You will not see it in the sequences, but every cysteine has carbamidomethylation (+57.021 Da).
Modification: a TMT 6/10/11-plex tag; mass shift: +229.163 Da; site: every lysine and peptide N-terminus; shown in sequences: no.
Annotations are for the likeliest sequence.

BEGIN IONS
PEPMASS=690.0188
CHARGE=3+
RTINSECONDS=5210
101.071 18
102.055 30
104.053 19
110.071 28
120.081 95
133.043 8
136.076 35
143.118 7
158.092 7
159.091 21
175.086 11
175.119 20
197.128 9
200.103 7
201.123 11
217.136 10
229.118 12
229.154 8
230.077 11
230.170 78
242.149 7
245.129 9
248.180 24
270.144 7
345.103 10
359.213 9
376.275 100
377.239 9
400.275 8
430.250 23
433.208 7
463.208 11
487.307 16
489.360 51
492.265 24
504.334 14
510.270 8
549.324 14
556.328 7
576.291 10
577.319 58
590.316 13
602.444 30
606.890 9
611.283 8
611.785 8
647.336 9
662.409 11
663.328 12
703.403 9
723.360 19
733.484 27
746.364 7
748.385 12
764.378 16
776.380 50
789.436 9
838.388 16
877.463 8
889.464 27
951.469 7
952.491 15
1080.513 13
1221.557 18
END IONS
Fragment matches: 101.071 is Imm-Q, 102.055 is Imm-E, 120.081 is Imm-F, 133.043 is Imm-C(cam), 158.092 is y(1)-NH3, 175.119 is y(1), 230.170 is tag ion, 400.275 is b(2), 463.208 is y(3), 487.307 is b(3), 576.291 is y(4), 647.336 is b(4), 723.360 is y(5), 748.385 is a(5), 776.380 is b(5), 838.388 is y(6), 889.464 is b(6), 951.469 is y(7), 1080.513 is y(8)
Suggested sequence: GISCELVELDFLQCR (prob. 99%)
Mods: only the fixed ones; Formula: C86[13C]4H147N22[15N]O28S2; Matched intensity: 37%; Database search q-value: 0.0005; From protein: Integrin, alpha 9 (ITGA9, A0A669EKP6); Protein positions: 692-706; Taxon: Oreochromis niloticus; Order not shown by the fragments: G1-I2, Q13-C14

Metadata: Species: Oreochromis niloticus niloticus. Proteolysis was carried out with trypsin. Precursors were fragmented using HCD; instrument: Q Exactive.